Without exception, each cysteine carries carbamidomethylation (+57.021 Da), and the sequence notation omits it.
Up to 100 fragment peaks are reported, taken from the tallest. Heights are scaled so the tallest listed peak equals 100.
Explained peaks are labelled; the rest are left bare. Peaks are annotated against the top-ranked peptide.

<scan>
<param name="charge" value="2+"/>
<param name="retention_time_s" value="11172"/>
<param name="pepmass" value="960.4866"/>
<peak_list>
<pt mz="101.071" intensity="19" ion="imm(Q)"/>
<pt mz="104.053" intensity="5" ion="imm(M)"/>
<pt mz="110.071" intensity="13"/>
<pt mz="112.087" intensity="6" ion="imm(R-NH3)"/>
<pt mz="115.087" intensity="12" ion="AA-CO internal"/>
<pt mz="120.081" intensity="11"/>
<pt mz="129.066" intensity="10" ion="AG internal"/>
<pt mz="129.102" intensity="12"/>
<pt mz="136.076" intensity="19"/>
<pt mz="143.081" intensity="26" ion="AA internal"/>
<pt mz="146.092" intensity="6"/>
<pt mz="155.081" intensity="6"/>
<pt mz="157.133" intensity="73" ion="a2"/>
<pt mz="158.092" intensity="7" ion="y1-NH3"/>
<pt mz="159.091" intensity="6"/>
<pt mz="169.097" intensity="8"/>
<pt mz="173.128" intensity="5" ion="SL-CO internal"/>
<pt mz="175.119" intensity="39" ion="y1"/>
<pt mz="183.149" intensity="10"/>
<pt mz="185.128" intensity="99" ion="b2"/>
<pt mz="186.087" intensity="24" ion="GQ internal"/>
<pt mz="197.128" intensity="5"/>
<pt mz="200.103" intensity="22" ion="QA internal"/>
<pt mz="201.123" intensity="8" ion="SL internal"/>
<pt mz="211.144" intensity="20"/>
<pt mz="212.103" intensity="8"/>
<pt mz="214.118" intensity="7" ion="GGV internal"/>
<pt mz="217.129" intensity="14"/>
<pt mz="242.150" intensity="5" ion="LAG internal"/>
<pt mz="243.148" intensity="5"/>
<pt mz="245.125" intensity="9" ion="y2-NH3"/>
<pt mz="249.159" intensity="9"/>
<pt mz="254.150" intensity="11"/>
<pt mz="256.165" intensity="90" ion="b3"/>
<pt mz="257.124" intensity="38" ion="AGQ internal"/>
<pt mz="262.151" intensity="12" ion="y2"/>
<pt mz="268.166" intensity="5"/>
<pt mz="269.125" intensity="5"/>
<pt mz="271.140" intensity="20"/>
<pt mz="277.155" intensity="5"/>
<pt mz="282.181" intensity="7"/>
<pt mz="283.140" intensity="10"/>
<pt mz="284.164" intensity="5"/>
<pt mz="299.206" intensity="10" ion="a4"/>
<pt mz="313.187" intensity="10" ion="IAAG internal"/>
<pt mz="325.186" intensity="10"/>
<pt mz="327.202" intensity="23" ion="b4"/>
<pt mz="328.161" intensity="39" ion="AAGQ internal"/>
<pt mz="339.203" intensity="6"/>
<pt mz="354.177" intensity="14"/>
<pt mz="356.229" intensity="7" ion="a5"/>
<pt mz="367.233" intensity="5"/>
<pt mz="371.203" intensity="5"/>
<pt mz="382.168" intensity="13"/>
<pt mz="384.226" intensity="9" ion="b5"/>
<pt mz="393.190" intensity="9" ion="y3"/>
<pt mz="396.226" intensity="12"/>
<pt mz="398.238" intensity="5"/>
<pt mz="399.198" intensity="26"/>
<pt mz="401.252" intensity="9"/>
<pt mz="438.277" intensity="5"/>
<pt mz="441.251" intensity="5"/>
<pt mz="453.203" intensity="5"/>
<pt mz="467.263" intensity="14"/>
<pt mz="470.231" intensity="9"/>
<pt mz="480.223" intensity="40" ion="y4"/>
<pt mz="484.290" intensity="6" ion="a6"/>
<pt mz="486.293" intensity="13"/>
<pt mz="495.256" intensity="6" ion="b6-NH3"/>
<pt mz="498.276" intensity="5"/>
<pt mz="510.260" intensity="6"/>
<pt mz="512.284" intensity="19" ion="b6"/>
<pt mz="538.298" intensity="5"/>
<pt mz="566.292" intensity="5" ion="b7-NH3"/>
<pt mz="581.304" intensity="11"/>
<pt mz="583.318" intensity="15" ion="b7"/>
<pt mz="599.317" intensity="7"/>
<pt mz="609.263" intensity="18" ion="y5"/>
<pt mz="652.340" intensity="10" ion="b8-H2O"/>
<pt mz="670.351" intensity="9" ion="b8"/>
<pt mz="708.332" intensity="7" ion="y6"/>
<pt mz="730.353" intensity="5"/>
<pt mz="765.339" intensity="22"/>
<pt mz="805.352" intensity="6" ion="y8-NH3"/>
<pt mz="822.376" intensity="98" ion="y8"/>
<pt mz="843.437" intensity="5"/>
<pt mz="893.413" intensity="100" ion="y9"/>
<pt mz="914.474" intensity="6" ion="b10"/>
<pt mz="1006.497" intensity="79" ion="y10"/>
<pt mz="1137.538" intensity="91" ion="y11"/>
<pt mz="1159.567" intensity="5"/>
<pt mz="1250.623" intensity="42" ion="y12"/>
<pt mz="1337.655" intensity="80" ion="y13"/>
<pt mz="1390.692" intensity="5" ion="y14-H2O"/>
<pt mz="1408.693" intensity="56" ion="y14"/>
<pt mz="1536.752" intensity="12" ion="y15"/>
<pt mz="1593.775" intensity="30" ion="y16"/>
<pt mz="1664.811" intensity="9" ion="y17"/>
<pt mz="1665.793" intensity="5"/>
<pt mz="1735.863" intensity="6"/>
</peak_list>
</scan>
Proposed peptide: AIAAGQASLMLAGGVESMSR [0.99]
Chemical formula: C79H138N24O27S2
Mass error: -0.9 ppm
Matched intensity: 75%
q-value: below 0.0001
Species: Bordetella bronchiseptica
Neutral mass: 1918.959 Da

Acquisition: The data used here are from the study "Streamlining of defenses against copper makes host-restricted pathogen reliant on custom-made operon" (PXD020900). The sample material stems from Bordetella bronchiseptica. Conditions of this sample: material: cells; medium: Stainer-Scholte medium. Cleaved with trypsin. Run on Q Exactive.